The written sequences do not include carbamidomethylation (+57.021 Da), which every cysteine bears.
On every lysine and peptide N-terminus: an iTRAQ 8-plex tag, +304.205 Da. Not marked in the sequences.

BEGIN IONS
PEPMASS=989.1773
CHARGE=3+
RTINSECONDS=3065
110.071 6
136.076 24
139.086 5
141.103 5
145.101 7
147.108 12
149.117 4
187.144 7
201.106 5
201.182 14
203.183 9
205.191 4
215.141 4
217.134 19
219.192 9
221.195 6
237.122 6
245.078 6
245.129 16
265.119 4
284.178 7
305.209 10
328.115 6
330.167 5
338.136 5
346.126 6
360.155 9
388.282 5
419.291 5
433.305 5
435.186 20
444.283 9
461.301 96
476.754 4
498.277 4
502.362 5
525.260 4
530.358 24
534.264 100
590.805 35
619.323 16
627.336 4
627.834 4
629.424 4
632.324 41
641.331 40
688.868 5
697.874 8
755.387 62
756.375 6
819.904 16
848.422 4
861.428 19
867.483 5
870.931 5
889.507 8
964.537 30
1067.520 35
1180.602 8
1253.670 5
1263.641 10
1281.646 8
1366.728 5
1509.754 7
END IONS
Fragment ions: 338.136 = y_3 +FDG, 435.186 = y_4 +P, 867.483 = y_5 +K, 964.537 = y_6 +P, 476.754 = b_5++, 1067.520 = b_6 +D, 534.264 = b_6++, 1180.602 = b_7 +L, 590.805 = b_7++, 1281.646 = b_8 +T, 641.331 = b_8++, 697.874 = b_9++ +L, 1509.754 = b_10 +D, 755.387 = b_10++, 819.904 = b_11++ +E, 525.260 = b_6-H2O++, 1263.641 = b_8-H2O, 632.324 = b_8-H2O++, 688.868 = b_9-H2O++, 861.428 = b_12-H2O++, 217.134 = PF-CO internal, 237.122 = TY-CO internal, 245.078 = DE internal, 245.129 = PF internal, 265.119 = TY internal, 328.115 = DET-H2O internal, 330.167 = DLT internal, 346.126 = DET internal, 360.155 = PFD internal, 502.362 = PK-CO internal, 530.358 = PK internal, 629.424 = VPK internal, 889.507 = PKPFD internal, 136.076 = immonium Y, 305.209 = intact tag
Top hit: RPCFSDLTLDETYVPKPFDG
Confidence in the match: 99%
Modifications: only the fixed ones
Formula: C120[13C]14H205N31[15N]2O40S
Intensity explained: 69%
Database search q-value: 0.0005

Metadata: Organism of origin: Capra hircus. Recorded for this sample: strain: Anhui white goat; material: ovary; itraq mix: prepubertal and pubertal ovaries. Peptides were generated by digestion with trypsin. What were the spectra measured on? Q Exactive HF.